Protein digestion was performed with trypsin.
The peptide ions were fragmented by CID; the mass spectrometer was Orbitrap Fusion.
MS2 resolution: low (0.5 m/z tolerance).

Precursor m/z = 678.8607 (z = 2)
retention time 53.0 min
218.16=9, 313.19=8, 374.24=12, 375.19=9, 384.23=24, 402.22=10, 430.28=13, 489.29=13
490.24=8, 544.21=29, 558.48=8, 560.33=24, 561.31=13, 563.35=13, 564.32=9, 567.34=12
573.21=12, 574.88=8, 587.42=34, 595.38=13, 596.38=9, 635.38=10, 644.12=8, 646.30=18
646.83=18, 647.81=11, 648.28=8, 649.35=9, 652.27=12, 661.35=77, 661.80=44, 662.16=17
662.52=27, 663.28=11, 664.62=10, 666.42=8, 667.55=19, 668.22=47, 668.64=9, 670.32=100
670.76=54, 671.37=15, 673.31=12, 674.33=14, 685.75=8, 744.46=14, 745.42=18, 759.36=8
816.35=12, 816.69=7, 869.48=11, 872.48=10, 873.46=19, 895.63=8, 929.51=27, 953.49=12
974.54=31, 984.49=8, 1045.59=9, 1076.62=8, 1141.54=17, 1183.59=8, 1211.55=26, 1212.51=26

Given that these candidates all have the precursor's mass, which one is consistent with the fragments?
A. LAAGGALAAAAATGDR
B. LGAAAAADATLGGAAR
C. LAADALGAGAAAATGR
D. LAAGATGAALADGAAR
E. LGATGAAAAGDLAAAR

The answer is D, LAAGATGAALADGAAR.

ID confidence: very strong
Fragment assignments: prec-H2O++ (670.32) | prec-NH3++ (670.76) | y6 (560.33) | b5 (384.23) | y8 (744.46) | b8-H2O (595.38) | y5 (489.29) | y7 (673.31) | y4 (374.24) | y10 (872.48) | b4 (313.19) | b9-H2O (666.42)